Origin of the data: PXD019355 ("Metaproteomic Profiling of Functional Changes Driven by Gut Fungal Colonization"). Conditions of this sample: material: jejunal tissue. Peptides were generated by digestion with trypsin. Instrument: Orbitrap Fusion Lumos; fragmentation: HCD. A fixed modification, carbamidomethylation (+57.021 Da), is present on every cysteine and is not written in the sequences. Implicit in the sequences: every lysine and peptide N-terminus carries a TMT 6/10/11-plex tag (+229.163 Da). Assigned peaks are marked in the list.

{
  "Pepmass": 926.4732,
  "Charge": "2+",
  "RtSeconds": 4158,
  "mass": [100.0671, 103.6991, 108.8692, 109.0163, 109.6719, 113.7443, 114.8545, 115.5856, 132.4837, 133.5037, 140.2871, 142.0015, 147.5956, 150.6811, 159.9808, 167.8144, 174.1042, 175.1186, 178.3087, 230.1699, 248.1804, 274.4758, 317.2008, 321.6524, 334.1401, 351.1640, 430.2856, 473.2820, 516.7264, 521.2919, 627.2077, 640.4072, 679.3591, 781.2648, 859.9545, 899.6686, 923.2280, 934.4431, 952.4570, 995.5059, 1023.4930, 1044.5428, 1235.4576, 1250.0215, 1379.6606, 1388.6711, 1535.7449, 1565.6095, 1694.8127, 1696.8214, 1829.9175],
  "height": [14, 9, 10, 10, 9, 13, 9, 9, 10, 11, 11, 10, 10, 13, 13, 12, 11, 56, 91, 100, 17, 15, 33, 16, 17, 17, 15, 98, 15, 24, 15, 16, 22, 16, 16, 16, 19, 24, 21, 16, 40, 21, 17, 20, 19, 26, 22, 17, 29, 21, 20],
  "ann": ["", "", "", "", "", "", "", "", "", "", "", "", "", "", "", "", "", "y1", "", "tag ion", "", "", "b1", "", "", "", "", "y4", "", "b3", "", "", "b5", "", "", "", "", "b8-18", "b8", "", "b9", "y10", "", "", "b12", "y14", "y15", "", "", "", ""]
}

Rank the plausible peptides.
SFGGTEGSALQDVAQR
Estimated probability: 0.99
Close rivals: n/a